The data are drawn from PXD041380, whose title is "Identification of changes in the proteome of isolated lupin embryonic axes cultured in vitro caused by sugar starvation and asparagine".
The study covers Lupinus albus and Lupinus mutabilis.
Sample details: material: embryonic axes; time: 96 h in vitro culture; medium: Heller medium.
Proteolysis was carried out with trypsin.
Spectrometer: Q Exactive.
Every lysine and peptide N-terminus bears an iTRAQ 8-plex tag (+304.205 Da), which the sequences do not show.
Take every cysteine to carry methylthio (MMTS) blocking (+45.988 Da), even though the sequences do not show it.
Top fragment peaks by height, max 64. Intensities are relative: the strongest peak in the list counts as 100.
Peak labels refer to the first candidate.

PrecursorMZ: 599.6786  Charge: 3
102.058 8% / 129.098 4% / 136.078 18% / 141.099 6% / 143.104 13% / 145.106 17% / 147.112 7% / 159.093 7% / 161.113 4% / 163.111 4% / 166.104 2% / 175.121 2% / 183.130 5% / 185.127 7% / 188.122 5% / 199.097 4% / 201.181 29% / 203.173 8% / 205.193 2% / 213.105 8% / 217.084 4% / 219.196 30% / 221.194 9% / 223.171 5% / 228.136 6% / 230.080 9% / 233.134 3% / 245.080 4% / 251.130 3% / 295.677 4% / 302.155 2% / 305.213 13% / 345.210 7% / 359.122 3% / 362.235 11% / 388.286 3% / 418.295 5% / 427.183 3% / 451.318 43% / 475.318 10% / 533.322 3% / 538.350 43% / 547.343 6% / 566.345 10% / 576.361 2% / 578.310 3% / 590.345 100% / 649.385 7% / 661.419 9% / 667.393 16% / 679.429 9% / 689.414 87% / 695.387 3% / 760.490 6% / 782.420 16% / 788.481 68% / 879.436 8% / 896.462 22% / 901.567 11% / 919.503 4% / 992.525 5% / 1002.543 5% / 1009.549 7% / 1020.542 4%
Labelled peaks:
  590.345 b3
  689.414 b4
  788.481 b5
  538.350 y2
  451.318 y1
  896.462 y5
  782.420 y4
  667.393 y3
  305.213 tag ion
  901.567 b6
  362.235 b1
  475.318 b2
  661.419 a4
  879.436 y5-NH3
  649.385 y3-H2O
  1009.549 y6
  228.136 LN internal
  760.490 a5
  992.525 y6-NH3
  217.084 ES internal
  359.122 NDE internal
First choice: GIDVVLNDESK (0.99)
Monoisotopic mass: 1796.0141 Da; Matched intensity: 63%; Observed mass: 1796.014 Da